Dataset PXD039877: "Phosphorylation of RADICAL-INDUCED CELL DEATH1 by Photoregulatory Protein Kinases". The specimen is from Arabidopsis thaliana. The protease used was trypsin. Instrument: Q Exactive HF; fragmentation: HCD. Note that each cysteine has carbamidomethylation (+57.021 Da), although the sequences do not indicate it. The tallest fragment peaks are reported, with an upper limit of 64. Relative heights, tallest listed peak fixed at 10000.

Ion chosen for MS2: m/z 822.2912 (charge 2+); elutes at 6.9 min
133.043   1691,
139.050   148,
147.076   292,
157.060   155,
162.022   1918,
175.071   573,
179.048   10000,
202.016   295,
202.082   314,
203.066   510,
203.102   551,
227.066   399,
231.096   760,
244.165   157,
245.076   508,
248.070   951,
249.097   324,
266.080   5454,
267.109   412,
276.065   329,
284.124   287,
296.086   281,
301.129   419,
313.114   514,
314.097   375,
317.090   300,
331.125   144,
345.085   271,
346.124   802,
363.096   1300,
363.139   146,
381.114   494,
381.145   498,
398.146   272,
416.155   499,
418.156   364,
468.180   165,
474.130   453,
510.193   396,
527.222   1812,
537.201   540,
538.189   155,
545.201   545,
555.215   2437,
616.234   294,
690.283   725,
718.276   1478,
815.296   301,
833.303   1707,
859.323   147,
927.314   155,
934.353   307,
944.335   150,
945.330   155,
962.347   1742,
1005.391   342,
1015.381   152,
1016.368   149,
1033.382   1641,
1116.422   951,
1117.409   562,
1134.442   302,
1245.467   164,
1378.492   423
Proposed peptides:
1) SSNEHYDEATEDSC [99%]
Elemental formula: C63H90N18O32S; Calculated mass: 1642.5689 Da; Matched intensity: 85%; Cleavages seen: 9 of 13; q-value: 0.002
Peaks accounted for: 179.05 is y1 | 266.08 is y2 | 555.22 is b5 | 527.22 is a5 | 962.35 is b8 | 833.30 is b7 | 133.04 is imm. C(cam) | 1033.38 is b9 | 718.28 is b6 | 363.10 is y3-H2O | 248.07 is y2-H2O | 1116.42 is b10-H2O | 346.12 is internal TED | 231.10 is internal TE | 690.28 is a6 | 175.07 is b2 | 1117.41 is b10-NH3 | 203.10 is internal TE-CO | 545.20 is internal EHYD | 537.20 is b5-H2O | 313.11 is internal SNE-H2O | 203.07 is internal DS | 245.08 is internal DE | 416.16 is internal HYD | 1378.49 is b12 | 301.13 is internal HY | 267.11 is internal EH | 227.07 is internal DE-H2O | 418.16 is b4 | 1005.39 is a9 | 249.10 is internal EH-H2O | 202.08 is internal SN | 934.35 is a8 | 815.30 is b7-H2O | 147.08 is a2 | 468.18 is internal SNEH | 1245.47 is b11-H2O | 157.06 is b2-H2O | 538.19 is b5-NH3 | 945.33 is b8-H2O isotope | 1015.38 is b9-H2O | 944.34 is b8-H2O | 331.13 is internal SNE